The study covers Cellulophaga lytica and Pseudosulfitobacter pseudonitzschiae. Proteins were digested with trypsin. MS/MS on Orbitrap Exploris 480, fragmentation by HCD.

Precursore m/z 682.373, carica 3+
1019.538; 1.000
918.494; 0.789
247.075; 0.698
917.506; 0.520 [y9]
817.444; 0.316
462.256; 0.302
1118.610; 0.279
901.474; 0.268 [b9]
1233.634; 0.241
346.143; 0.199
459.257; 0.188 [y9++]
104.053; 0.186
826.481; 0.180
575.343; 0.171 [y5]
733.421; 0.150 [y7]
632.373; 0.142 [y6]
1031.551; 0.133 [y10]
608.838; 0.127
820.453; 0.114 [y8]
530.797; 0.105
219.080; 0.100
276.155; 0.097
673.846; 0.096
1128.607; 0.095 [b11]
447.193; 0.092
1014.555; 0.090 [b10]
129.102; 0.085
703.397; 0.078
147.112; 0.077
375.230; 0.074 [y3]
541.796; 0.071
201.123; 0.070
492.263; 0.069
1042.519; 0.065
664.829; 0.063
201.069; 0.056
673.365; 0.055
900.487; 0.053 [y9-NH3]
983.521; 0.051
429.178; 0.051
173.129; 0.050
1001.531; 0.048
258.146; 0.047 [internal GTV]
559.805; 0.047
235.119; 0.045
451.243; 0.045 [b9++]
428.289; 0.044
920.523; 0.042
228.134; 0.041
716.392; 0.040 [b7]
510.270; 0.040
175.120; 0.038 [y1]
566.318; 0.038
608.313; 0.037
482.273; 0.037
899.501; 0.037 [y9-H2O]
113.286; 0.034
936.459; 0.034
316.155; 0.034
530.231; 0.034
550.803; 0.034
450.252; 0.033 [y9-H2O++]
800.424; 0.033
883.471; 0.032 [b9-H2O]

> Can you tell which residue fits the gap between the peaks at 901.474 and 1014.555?
Observed difference: 113.081. Matching residue: leucine or isoleucine (L/I). Residue mass: 113.084.

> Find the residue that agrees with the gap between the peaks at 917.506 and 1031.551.
For a gap of 114.045, the match is asparagine (N), with residue mass 114.043.

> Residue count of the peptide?
A total of 20 residues.

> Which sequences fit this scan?
GKIQTSTGQINPSTGTVSLR (almost certain, 99%)
Probably mixed in: MDVTTNQISVEK [z=2] - y1 = 147.11, b2 = 247.08, y2 = 276.16, b3 = 346.14, b4 = 447.19, y4 = 462.26, y6 = 703.40, y7 = 817.44, y8 = 918.49, y9 = 1019.54, y10 = 1118.61, y11 = 1233.63